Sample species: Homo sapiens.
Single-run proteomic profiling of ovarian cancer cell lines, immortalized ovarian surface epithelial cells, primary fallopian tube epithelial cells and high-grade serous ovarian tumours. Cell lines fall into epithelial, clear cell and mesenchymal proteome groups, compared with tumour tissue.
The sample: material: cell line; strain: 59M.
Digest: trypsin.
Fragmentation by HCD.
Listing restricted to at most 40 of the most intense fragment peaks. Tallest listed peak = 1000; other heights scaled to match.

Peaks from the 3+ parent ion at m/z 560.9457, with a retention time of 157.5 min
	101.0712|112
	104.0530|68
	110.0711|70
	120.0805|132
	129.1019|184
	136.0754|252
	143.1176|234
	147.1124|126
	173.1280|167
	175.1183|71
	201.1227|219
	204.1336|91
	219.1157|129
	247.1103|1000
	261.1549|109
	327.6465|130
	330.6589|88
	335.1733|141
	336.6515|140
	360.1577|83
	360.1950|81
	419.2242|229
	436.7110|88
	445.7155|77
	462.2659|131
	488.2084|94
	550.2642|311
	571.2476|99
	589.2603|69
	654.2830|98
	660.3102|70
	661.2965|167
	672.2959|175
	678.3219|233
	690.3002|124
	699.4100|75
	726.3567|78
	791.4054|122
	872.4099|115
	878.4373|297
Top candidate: PFDQTTISLQMGTNK, probability 99%
Modifications: none
Formula: C72H117N19O25S
Monoisotopic mass: 1679.8189 Da
Backbone bonds with an ion: 10 of 14
Source protein: Calponin-3 (CNN3, Q15417)
Protein positions: 198-212
Taxon: Homo sapiens
Neutral mass: 1679.815 Da
Order taken from the database: P1-D3, T6-I7, G12-T13
Ion assignments: 101.0712 = Imm-Q, 104.0530 = Imm-M, 120.0805 = Imm-F, 129.1019 = y1-H2O, 147.1124 = y1, 173.1280 = int IS-CO, 201.1227 = int IS, 261.1549 = y2, 330.6589 = y6-H2O^2, 360.1577 = b3, 419.2242 = y4, 488.2084 = b4, 550.2642 = y5, 571.2476 = b5-H2O, 589.2603 = b5, 660.3102 = y6-H2O, 661.2965 = y6-NH3, 672.2959 = b6-H2O, 678.3219 = y6, 791.4054 = y7, 872.4099 = b8-H2O, 878.4373 = y8